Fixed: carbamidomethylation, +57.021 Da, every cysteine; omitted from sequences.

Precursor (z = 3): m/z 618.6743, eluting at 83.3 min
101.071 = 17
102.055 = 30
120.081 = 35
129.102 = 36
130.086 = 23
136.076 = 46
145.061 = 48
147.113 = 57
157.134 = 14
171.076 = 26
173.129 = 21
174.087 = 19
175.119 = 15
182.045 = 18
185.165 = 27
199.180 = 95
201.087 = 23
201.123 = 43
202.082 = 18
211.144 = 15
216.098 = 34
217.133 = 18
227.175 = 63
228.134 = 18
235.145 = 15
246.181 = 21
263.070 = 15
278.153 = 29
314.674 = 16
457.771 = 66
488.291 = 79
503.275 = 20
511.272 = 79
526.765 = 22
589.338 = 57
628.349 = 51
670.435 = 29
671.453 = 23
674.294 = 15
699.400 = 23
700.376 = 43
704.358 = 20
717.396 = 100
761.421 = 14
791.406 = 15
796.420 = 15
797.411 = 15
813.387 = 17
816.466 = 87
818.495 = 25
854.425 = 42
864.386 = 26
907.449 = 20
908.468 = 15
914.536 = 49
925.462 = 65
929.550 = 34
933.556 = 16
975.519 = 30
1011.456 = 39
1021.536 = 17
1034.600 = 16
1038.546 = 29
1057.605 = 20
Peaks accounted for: Imm-Q at 101.071; Imm-E at 102.055; y(1)-H2O at 129.102; y(1)-NH3 at 130.086; y(1) at 147.113; a(2) at 199.180; int. AE at 201.087; int. PI at 211.144; b(2) at 227.175; int. VQ at 228.134; y(2) at 278.153; y(4) at 488.291; y(5) at 589.338; y(6)-NH3 at 700.376; y(6) at 717.396; b(8) at 797.411; y(7) at 816.466; b(9) at 854.425; b(10)-H2O at 907.449; b(10) at 925.462; y(8) at 929.550; b(11) at 1038.546; y(10) at 1057.605
Proposed sequence: LLAEGPSEGALVQTPIMK [99%]
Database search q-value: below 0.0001 | Order not fixed by the main ion series: A3-E8, P15-I16

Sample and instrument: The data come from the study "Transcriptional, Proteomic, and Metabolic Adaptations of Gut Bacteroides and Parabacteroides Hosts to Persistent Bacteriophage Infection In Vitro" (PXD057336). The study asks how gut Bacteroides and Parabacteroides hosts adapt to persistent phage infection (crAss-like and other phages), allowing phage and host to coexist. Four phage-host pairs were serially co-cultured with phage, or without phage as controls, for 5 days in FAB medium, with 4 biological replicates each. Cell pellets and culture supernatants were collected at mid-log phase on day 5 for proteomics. Digestion: trypsin. Mass spectrometer Orbitrap Exploris 480, fragmentation HCD.